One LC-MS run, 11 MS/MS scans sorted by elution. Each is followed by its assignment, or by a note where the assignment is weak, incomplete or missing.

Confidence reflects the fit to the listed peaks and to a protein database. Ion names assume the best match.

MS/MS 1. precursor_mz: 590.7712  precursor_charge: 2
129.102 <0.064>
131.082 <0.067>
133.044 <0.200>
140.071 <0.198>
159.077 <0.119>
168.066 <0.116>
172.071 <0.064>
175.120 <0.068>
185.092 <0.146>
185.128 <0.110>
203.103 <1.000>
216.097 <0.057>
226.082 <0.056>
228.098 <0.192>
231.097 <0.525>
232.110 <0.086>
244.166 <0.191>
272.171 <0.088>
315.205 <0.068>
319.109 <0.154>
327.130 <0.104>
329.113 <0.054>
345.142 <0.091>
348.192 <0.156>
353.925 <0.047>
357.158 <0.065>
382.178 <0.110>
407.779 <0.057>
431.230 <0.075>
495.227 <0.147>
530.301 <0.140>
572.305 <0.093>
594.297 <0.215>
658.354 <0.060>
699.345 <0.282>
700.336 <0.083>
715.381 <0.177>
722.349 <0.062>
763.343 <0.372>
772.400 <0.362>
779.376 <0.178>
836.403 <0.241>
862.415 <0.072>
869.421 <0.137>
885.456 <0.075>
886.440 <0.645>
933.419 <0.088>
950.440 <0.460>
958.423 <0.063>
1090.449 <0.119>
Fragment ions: 185.13 (y1) | 348.19 (y2) | 495.23 (y3) | 594.30 (y4) | 722.35 (y5) | 779.38 (y6) | 836.40 (y7) | 950.44 (y8) | 231.10 (b2) | 345.14 (b3) | 431.23 (y3-CH4SO) | 530.30 (y4-CH4SO) | 658.35 (y5-CH4SO) | 715.38 (y6-CH4SO) | 772.40 (y7-CH4SO) | 886.44 (y8-CH4SO) | 933.42 (y8-NH3) | 327.13 (b3-H2O) | 203.10 (a2) | 172.07 (int NG)
Leading candidate: TENGGQVM(ox)YR(+10)
Estimated probability: 99%
PTMs: oxidation on M8 and a heavy SILAC label on R10 | Theoretical neutral mass: 1179.5218 Da | Cleavages seen: 8 of 9 | Order not fixed by the main ion series: T1-E2

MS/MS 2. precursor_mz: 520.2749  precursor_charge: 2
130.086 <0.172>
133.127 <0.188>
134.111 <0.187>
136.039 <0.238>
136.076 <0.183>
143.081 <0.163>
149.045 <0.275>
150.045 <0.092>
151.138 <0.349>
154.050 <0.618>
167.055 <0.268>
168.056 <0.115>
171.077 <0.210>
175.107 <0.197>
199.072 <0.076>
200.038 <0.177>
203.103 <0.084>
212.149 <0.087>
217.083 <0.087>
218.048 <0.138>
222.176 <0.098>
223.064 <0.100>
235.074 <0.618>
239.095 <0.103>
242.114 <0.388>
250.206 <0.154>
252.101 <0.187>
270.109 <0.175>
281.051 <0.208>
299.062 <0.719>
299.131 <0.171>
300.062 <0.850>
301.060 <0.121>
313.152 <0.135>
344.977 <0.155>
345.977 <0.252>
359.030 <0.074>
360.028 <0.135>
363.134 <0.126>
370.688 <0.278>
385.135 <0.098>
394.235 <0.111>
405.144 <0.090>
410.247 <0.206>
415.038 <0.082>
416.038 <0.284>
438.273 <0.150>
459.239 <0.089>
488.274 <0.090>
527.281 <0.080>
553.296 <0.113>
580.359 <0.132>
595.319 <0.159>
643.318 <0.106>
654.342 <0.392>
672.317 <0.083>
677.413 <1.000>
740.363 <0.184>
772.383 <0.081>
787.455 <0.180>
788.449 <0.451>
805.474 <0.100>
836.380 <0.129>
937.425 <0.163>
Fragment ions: 151.14 (y1) | 222.18 (y2) | 580.36 (y6) | 677.41 (y7) | 805.47 (y8) | 235.07 (b2) | 363.13 (b3) | 133.13 (y1-H2O) | 134.11 (y1-NH3) | 787.46 (y8-H2O) | 788.45 (y8-NH3) | 394.24 (y8-H2O++) | 171.08 (b2-CH4SO) | 488.27 (precursor-CH4SO++) | 527.28 (int PGTSLA)
Leading candidate: SM(ox)QPGTSLAK(+4)
Estimated probability: 99%
PTMs: oxidation on M2 and a SILAC label on K10 | Theoretical neutral mass: 1038.5318 Da | Cleavages seen: 5 of 9 | Order not fixed by the main ion series: S1-M2, G5-L8

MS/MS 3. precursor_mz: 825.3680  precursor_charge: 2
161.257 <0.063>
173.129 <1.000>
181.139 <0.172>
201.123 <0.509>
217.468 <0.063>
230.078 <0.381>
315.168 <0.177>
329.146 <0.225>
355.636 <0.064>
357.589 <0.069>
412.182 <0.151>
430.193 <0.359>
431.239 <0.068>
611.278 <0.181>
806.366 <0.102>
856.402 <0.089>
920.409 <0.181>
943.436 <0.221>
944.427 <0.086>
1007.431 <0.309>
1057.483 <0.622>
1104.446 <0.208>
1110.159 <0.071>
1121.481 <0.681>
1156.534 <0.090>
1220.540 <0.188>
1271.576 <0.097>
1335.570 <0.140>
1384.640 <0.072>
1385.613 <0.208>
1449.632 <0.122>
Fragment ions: 181.14 (y1) | 431.24 (y3) | 806.37 (y6) | 920.41 (y7) | 1007.43 (y8) | 1121.48 (y9) | 1220.54 (y10) | 1335.57 (y11) | 1449.63 (y12) | 201.12 (b2) | 315.17 (b3) | 430.19 (b4) | 856.40 (y7-CH4SO) | 943.44 (y8-CH4SO) | 1057.48 (y9-CH4SO) | 1104.45 (y9-NH3) | 1271.58 (y11-CH4SO) | 1385.61 (y12-CH4SO) | 412.18 (b4-H2O) | 173.13 (a2) | 230.08 (int ND) | 329.15 (int VND)
Leading candidate: TVNDVNSNNNM(ox)SYR(+6)
Estimated probability: 99%
PTMs: oxidation on M11 and a heavy SILAC label on R14 | Theoretical neutral mass: 1648.7207 Da | Cleavages seen: 9 of 13 | Order not fixed by the main ion series: T1-V2, N9-M11, S12-Y13

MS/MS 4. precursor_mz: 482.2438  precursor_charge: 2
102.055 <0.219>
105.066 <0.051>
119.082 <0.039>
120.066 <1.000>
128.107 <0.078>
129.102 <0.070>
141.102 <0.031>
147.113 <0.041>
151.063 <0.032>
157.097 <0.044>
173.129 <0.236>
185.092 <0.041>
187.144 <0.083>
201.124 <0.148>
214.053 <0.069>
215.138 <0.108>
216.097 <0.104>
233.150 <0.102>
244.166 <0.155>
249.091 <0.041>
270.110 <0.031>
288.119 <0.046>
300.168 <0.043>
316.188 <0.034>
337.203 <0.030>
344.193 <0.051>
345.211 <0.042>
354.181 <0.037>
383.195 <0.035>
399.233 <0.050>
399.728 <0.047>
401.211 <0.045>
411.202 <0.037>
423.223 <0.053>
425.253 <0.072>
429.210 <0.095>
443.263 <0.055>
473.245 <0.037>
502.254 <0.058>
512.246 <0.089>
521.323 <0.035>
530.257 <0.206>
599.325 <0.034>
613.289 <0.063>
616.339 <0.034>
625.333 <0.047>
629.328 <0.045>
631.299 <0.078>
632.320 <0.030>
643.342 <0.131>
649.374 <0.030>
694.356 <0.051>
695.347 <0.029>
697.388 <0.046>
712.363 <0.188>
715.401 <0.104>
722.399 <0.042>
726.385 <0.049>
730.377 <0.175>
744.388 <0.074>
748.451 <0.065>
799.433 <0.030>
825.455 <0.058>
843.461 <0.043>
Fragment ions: no ion series assigned
Leading candidate: none found

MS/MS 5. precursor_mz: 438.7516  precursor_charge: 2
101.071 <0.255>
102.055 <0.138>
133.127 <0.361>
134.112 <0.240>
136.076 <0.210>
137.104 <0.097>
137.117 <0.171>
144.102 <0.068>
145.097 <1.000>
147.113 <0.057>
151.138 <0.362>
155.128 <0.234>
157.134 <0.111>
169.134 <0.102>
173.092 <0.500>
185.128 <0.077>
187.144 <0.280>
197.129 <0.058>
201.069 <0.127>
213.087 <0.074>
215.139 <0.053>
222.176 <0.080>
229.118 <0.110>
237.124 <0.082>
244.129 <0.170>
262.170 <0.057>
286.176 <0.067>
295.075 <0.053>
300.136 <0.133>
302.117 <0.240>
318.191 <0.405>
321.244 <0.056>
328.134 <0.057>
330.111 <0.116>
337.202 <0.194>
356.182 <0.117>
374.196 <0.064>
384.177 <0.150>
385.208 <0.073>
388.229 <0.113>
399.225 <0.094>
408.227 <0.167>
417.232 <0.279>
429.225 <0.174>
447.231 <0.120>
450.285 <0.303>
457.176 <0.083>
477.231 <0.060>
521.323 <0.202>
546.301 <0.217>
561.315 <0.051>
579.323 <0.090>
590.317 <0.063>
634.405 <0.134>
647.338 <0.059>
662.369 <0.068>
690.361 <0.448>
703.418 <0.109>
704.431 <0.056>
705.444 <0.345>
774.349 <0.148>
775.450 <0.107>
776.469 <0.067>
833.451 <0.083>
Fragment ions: 151.14 (y1) | 337.20 (y3) | 450.29 (y4) | 579.32 (y5) | 133.13 (y1-H2O) | 134.11 (y1-NH3) | 262.17 (y2-H2O) | 561.32 (y5-H2O) | 102.06 (imm(E))
Leading candidate: SPLELGEK(+4)
Estimated probability: 80%
Other possibilities: another sequence or form - 20%

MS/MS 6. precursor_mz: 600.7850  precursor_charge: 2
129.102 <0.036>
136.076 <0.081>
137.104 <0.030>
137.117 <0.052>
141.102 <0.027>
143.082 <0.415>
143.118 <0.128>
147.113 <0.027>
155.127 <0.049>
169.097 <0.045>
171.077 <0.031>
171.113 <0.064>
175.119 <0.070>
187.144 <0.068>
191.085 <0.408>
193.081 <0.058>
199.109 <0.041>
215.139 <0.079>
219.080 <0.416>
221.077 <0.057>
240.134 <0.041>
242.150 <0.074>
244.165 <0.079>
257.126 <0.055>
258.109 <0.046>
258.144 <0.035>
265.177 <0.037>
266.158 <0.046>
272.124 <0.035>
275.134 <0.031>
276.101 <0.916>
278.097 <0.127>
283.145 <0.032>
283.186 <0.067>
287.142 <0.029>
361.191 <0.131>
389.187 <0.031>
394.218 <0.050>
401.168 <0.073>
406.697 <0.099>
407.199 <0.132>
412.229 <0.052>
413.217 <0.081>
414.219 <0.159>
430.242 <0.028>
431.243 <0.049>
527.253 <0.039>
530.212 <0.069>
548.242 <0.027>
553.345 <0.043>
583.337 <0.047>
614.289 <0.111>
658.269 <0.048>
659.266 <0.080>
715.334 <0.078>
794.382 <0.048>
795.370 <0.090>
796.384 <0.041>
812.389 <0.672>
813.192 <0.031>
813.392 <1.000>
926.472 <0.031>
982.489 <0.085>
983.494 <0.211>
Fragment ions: 155.13 (y1) | 283.19 (y2) | 412.23 (y3) | 527.25 (y4) | 614.29 (y5) | 715.33 (y6) | 812.39 (y7) | 406.70 (y7++) | 982.49 (y9) | 219.08 (b2) | 276.10 (b3) | 389.19 (b4) | 137.12 (y1-H2O) | 265.18 (y2-H2O) | 266.16 (y2-NH3) | 394.22 (y3-H2O) | 794.38 (y7-H2O) | 191.09 (a2) | 361.19 (a4) | 143.12 (int GL-CO) | 171.11 (int GL) | 199.11 (int PT) | 258.11 (int EQ) | 401.17 (int PTSD) | 530.21 (int PTSDE) | 658.27 (int PTSDEQ)
Leading candidate: SMGLPTSDEQK(+8)
Estimated probability: 99%
PTMs: a heavy SILAC label on K11 | Theoretical neutral mass: 1199.5584 Da | Cleavages seen: 9 of 10 | Order not fixed by the main ion series: S1-M2

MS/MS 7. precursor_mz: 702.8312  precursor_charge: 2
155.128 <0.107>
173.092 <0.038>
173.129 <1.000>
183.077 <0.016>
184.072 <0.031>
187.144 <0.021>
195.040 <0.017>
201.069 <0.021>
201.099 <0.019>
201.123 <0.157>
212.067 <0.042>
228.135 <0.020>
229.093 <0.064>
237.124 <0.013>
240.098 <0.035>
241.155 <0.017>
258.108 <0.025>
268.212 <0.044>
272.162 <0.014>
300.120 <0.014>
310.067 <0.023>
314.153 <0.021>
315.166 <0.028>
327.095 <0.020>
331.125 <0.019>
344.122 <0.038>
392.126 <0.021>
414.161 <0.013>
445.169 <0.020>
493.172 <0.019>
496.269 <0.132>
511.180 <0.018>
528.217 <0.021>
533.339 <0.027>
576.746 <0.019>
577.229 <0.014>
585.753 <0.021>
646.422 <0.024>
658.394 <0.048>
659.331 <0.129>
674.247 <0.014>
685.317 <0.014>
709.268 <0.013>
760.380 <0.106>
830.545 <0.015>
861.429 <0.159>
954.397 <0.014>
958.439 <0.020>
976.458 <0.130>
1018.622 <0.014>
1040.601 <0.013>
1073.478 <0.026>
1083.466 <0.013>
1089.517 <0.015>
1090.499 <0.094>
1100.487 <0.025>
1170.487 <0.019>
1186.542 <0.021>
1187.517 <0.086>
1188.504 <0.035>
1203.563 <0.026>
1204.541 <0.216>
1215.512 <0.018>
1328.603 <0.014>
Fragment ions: 155.13 (y1) | 268.21 (y2) | 496.27 (y3) | 659.33 (y4) | 760.38 (y5) | 861.43 (y6) | 976.46 (y7) | 1090.50 (y8) | 1204.54 (y9) | 201.12 (b2) | 315.17 (b3) | 958.44 (y7-H2O) | 1073.48 (y8-NH3) | 1186.54 (y9-H2O) | 1187.52 (y9-NH3) | 173.13 (a2) | 201.10 (int NN-CO) | 228.14 (int IN) | 229.09 (int NN) | 331.13 (int NDT) | 344.12 (int NND) | 392.13 (int YC[+125.0477]) | 445.17 (int NNDT)
Leading candidate: SINNDTTYC[+125.0477]IK[+8.0142]
Estimated probability: 90%

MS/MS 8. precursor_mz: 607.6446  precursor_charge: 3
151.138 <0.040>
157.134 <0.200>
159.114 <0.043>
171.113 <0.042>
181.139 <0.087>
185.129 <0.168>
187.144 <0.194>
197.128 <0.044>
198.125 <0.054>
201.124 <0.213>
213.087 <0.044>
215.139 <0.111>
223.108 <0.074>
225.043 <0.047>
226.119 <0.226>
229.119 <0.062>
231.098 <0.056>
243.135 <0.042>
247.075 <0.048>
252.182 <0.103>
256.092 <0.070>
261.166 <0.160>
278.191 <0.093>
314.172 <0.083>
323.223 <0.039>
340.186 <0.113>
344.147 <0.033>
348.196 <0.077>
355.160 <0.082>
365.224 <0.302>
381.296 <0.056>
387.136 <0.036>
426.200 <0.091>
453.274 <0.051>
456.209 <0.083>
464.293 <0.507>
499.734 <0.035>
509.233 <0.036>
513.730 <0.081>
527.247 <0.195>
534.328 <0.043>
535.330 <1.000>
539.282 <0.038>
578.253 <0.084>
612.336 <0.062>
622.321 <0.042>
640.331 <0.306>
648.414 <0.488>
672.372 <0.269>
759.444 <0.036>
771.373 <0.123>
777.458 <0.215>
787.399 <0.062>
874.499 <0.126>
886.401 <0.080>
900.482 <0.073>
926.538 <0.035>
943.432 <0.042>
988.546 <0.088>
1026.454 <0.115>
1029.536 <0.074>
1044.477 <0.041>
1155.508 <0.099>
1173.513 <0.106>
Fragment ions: 181.14 (y1) | 278.19 (y2) | 365.22 (y3) | 464.29 (y4) | 535.33 (y5) | 648.41 (y6) | 777.46 (y7) | 456.21 (b4) | 527.25 (b5) | 640.33 (b6) | 771.37 (b7) | 886.40 (b8) | 1044.48 (b10) | 1173.51 (b11) | 261.17 (y2-NH3) | 348.20 (y3-NH3) | 759.44 (y7-H2O) | 509.23 (b5-H2O) | 622.32 (b6-H2O) | 1026.45 (b10-H2O) | 1155.51 (b11-H2O) | 171.11 (a2) | 612.34 (a6) | 157.13 (int AI-CO) | 185.13 (int AI) | 198.13 (int PQ-CO) | 213.09 (int TE-H2O) | 215.14 (int EI-CO) | 226.12 (int PQ) | 231.10 (int TE) | 243.14 (int EI) | 247.08 (int MD) | 314.17 (int EAI) | 355.16 (int PQE) | 426.20 (int PQEA) | 539.28 (int PQEAI)
Leading candidate: TPQEAIMDGTEIAVSPR(+6)
Estimated probability: 99%
PTMs: a heavy SILAC label on R17 | Theoretical neutral mass: 1819.9081 Da | Cleavages seen: 12 of 16 | Order not fixed by the main ion series: T1-E4, G9-T10

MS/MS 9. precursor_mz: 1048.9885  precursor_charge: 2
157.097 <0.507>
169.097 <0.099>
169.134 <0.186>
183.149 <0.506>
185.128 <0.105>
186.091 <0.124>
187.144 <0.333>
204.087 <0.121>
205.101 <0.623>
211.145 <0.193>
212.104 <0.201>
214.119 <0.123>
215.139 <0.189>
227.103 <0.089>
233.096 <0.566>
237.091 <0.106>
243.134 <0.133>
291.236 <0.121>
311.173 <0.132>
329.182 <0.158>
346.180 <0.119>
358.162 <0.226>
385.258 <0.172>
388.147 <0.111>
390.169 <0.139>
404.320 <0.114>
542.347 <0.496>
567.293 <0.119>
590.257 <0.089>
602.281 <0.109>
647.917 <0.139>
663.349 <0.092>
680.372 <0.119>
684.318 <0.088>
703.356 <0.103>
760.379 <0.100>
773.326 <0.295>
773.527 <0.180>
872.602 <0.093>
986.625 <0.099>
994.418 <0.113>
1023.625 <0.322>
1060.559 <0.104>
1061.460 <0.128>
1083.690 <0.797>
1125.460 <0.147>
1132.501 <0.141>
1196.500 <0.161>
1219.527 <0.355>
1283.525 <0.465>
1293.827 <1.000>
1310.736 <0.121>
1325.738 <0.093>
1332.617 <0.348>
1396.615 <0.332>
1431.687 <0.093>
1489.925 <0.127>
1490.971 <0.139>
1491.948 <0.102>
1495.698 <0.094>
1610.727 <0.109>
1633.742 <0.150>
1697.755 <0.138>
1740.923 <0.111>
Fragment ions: 185.13 (y1) | 994.42 (y7) | 1125.46 (y8) | 1196.50 (y9) | 1283.53 (y10) | 1396.62 (y11) | 1495.70 (y12) | 1610.73 (y13) | 1697.76 (y14) | 215.14 (b2) | 329.18 (b3) | 602.28 (b6) | 1061.46 (y8-CH4SO) | 1132.50 (y9-CH4SO) | 1219.53 (y10-CH4SO) | 1332.62 (y11-CH4SO) | 1431.69 (y12-CH4SO) | 1633.74 (y14-CH4SO) | 311.17 (b3-H2O) | 684.32 (b7-NH3) | 187.14 (a2) | 388.15 (int NASD)
Leading candidate: TLNASDVLSAMEEM(ox)EFQR(+10)
Estimated probability: 85%
Other possibilities: another sequence or form - 15%
PTMs: oxidation on M14 and a heavy SILAC label on R18 | Theoretical neutral mass: 2095.9430 Da | Cleavages seen: 11 of 17 | Order not fixed by the main ion series: T1-L2, E12-Q17

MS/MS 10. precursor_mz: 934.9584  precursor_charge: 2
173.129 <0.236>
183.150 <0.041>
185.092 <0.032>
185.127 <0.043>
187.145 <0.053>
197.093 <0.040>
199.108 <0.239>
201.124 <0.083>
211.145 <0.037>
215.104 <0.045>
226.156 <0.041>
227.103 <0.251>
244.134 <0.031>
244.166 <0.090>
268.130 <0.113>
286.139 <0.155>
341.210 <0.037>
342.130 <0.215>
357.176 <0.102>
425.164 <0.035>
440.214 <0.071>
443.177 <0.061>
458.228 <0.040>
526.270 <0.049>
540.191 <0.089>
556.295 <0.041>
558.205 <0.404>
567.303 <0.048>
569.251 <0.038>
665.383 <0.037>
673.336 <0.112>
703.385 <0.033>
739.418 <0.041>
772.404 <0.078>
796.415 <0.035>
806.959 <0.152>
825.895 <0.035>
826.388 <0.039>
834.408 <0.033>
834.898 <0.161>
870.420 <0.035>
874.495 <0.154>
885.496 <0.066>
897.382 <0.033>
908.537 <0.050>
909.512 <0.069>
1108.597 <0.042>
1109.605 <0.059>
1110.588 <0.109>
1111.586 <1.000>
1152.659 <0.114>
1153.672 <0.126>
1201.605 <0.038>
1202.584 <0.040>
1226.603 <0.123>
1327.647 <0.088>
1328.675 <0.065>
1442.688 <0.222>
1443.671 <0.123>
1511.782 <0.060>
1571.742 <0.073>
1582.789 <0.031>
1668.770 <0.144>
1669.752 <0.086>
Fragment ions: 185.13 (y1) | 526.27 (y3) | 673.34 (y4) | 772.40 (y5) | 885.50 (y6) | 1111.59 (y8) | 556.30 (y8++) | 1226.60 (y9) | 1327.65 (y10) | 1442.69 (y11) | 1571.74 (y12) | 1668.77 (y13) | 834.90 (y13++) | 201.12 (b2) | 825.90 (y13-H2O++) | 826.39 (y13-NH3++) | 173.13 (a2) | 199.11 (int PE-CO) | 227.10 (int PE) | 342.13 (int PED) | 443.18 (int PEDT) | 558.21 (int PEDTD)
Leading candidate: TVPEDTDPELVFLC[+125.0477]R[+10.0083]
Estimated probability: 90%

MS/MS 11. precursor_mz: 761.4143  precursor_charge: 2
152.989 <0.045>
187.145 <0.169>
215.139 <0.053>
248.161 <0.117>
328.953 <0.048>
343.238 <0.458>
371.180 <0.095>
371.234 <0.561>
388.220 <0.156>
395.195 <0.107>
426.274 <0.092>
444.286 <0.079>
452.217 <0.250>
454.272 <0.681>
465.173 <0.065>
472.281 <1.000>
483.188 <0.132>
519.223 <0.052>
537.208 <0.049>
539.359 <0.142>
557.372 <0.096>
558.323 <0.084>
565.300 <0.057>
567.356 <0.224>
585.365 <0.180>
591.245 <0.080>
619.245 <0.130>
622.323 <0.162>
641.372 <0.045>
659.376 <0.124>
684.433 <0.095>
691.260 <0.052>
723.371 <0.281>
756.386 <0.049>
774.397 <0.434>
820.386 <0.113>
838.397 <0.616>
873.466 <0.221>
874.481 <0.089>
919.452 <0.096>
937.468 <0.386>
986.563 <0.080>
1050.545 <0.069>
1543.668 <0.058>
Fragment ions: 248.16 (y2) | 395.20 (y3) | 452.22 (y4) | 565.30 (y5) | 622.32 (y6) | 723.37 (y7) | 838.40 (y8) | 937.47 (y9) | 1050.55 (y10) | 371.23 (b3) | 472.28 (b4) | 585.37 (b5) | 684.43 (b6) | 388.22 (y4-CH4SO) | 558.32 (y6-CH4SO) | 774.40 (y8-CH4SO) | 820.39 (y8-H2O) | 873.47 (y9-CH4SO) | 919.45 (y9-H2O) | 454.27 (b4-H2O) | 567.36 (b5-H2O) | 187.15 (int TL-CO) | 215.14 (int TL)
Leading candidate: RTLTIVDTGIGM(ox)TK
Estimated probability: 45%
Other possibilities: RTLTLVDTGIGM(ox)TK - 45%
The sequence fits with Ile and with Leu.

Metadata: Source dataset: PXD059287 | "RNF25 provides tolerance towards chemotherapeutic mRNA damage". Sample: Homo sapiens. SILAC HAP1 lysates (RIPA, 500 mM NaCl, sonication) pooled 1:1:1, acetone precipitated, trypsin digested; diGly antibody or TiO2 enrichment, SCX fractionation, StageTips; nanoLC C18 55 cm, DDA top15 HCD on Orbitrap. Sample conditions: strain: HAP1; material: cells; dose: 5 µM; time: 4 hours; extract: diGly (ubiquitin remnant) peptide enrichment. For digestion, trypsin was used. Instrument: Q Exactive Plus (fragmentation by HCD).